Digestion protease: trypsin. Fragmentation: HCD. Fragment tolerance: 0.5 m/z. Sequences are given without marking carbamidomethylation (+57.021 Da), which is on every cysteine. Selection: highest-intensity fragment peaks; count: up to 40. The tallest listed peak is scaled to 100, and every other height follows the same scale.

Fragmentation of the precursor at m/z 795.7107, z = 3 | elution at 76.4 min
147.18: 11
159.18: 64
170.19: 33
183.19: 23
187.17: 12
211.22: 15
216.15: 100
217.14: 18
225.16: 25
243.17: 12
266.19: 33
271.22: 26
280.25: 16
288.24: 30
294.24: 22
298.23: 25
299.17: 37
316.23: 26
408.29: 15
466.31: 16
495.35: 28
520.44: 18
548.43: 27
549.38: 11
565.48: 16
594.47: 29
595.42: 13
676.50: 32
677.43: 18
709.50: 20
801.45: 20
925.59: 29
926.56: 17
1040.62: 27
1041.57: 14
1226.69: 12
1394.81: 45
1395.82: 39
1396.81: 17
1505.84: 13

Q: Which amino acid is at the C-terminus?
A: K, that is, lysine.

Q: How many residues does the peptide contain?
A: The peptide has 20 residues.

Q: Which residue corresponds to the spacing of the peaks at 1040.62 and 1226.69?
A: Spacing 186.07 -> tryptophan (W), residue mass 186.08.

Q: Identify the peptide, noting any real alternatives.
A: {"WEPLSIHQPAWDSEDVSNFK": "99%"}

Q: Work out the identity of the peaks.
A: 147.18 = y(1), 294.24 = y(2), 408.29 = y(3), 495.35 = y(4), 594.47 = y(5), 709.50 = y(6), 925.59 = y(8), 1040.62 = y(9), 1226.69 = y(10), 1394.81 = y(12), 316.23 = b(2), 298.23 = b(2)-H2O, 288.24 = a(2), 159.18 = Imm-W, 926.56 = y(8) 13C, 1041.57 = y(9) 13C, 1395.82 = y(12) 13C

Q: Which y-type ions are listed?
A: y1, y2, y3, y4, y5, y6, y8, y9, y10 and y12.